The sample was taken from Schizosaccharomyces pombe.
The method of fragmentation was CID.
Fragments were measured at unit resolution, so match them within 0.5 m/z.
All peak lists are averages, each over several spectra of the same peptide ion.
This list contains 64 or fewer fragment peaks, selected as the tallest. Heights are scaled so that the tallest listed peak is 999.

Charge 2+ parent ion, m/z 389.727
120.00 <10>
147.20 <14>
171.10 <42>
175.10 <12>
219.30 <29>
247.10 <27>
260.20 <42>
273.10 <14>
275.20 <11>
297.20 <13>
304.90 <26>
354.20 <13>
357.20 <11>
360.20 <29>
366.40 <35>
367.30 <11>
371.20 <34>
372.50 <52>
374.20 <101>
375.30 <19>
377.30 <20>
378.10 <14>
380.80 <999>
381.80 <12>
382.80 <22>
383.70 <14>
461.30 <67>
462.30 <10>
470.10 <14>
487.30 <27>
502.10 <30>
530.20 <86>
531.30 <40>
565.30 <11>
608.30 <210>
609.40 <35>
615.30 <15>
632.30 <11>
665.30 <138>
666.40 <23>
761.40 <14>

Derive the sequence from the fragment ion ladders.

The precursor appears at m/z 389.727 with charge 2+; its neutral mass is 777.439 Da.

Beginning at water plus a proton (19.018), read the y ions from the C-terminus:
y(n) 374.20: +355.18 = a gap, left open
y(n) 461.30: +87.10 = S
y(n) 608.30: +147.00 = F
y(n) 665.30: +57.00 = G
Taking the last y ion from MH+ leaves 113.15 = L/I

The b series is read from the N-terminus and starts from a proton (1.007):
b2 171.10: +170.09 = tentatively A + V, or G + L/I, order unknown
b(n) 632.30: +461.20 = a gap, left open
Remaining mass between the last b ion and MH+ - H2O: 128.14 = K/Q

Between the cleavages of b 632.30 and y 374.20, by the precursor mass: 227.05 = tentatively A + R, or K/Q + V, or L/I + N, order unknown

Result: LGFS<227.05>(K/Q), incomplete where a mass is shown. Mass does not tell L from I, so L stands for either.

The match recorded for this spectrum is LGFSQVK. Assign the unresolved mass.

QV weighs 227.127, for the gap of 227.05.
Whole peptide: calculated 777.438 Da, measured 777.439.

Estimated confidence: 0.95
Assignments:
  171.10 b2
  374.20 y3
  375.30 y3 13C
  380.80 p-H2O^2
  461.30 y4
  462.30 y4 13C
  608.30 y5
  609.40 y5 13C
  632.30 b6
  665.30 y6
  666.40 y6 13C